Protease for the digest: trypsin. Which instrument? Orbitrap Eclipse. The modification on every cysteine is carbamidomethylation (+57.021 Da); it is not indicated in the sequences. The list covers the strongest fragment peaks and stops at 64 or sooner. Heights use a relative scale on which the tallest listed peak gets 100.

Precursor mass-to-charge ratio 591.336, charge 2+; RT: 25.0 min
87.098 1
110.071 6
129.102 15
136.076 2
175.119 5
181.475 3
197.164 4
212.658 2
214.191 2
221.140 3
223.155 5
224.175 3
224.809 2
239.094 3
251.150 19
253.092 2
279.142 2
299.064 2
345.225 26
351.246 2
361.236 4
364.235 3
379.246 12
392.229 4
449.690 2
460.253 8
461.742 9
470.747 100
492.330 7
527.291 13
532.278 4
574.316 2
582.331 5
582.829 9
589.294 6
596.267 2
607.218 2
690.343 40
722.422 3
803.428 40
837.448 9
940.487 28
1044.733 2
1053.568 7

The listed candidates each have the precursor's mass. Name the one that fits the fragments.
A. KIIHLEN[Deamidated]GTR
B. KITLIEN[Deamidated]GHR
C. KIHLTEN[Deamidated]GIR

Answer: C

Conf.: 99%
Assignments:
| m/z | ion |
|---|---|
| 470.747 | y8²⁺ |
| 803.428 | y7 |
| 690.343 | y6 |
| 940.487 | y8 |
| 345.225 | y3 |
| 251.150 | int(IH) |
| 527.291 | y9²⁺ |
| 379.246 | b3 |
| 461.742 | y8-H2O²⁺ |
| 582.829 | precursor-NH3²⁺ |
| 837.448 | b7 |
| 460.253 | y4 |
| 1053.568 | y9 |
| 492.330 | b4 |
| 110.071 | H immonium |
| 589.294 | y5 |
| 175.119 | y1 |
| 582.331 | precursor-H2O²⁺ |
| 223.155 | int(IH-CO) |
| 361.236 | b3-H2O |
| 224.175 | b2-H2O |
| 722.422 | b6 |
| 364.235 | int(IHL) |
| 214.191 | a2 |